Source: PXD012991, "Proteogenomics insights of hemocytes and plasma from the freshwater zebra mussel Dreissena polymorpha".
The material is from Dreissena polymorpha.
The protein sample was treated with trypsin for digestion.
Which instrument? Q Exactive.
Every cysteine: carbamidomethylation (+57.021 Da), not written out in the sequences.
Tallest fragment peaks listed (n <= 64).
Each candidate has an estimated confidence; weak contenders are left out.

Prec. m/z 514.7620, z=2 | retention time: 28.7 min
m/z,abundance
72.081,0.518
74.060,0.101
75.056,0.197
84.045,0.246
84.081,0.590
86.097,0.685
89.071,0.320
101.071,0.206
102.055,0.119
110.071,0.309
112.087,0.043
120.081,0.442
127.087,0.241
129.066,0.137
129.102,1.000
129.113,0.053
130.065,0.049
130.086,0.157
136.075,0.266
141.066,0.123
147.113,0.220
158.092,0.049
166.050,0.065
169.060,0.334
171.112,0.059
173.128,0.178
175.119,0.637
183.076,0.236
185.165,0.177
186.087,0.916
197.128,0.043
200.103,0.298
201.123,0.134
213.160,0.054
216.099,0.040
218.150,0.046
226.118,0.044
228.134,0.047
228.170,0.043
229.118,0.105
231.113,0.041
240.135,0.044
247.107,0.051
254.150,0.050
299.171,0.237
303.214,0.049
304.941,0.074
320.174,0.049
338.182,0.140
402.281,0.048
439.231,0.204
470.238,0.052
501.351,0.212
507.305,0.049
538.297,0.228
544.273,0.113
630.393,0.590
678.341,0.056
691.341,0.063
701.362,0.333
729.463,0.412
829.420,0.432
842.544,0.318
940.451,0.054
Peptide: AQQYVTYR (99%)
Formula: C46H69N13O14
Mass error: +0.7 ppm
Explained intensity: 31%
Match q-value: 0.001
Residues the ladder does not order: A1-Q2
Fragment ions:
* 72.081 = immonium V
* 74.060 = immonium T
* 84.045 = immonium Q-NH3
* 101.071 = immonium Q
* 112.087 = immonium R-NH3
* 129.113 = immonium R
* 136.075 = immonium Y
* 158.092 = y1-NH3
* 175.119 = y1
* 183.076 = b2-NH3
* 200.103 = b2
* 320.174 = y2-H2O
* 338.182 = y2
* 439.231 = y3
* 470.238 = y7-H2O++
* 538.297 = y4
* 691.341 = b6
* 701.362 = y5
* 829.420 = y6
* 940.451 = y7-NH3
Probable co-eluting peptide: GQLVEVVKR/2 at m/z 514.32, with b2 186.087, b3 299.171, y2 303.214, y3 402.281, y4 501.351, y5 630.393, y6 729.463, y7 842.544